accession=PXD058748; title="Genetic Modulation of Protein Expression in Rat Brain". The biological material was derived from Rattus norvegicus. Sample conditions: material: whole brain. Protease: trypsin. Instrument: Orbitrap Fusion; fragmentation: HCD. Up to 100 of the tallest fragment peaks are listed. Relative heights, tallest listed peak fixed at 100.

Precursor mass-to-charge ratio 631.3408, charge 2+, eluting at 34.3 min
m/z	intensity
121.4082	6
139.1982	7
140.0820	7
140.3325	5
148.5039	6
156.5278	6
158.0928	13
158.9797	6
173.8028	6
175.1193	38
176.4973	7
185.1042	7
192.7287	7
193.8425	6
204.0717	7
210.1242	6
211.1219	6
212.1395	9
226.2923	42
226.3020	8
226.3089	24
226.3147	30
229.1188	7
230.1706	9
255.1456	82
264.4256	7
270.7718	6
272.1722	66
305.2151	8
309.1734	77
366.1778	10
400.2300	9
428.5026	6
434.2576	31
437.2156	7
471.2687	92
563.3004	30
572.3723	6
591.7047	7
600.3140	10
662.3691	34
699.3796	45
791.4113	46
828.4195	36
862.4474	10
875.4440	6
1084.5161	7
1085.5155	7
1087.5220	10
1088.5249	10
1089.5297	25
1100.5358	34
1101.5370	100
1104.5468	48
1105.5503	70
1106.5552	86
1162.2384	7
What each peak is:
y1-NH3: 158.0928
y1: 175.1193
internal EV: 229.1188
y2-NH3: 255.1456
y2: 272.1722
intact tag: 305.2151
y3: 400.2300
b1: 434.2576
y4: 471.2687
b2: 563.3004
y5: 600.3140
b3: 662.3691
y6: 699.3796
b4: 791.4113
y7: 828.4195
b5: 862.4474
Ranked matches:
1) (tmtpro)-EEVEAQPR (confidence 99%)
PTMs: a TMTpro tag on the N-terminus; Calculated mass: 1260.6635 Da; Error: +2.8 ppm; Matched intensity: 42%; Bond coverage: 7 of 7; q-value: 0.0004; Residues whose order the peaks leave open: none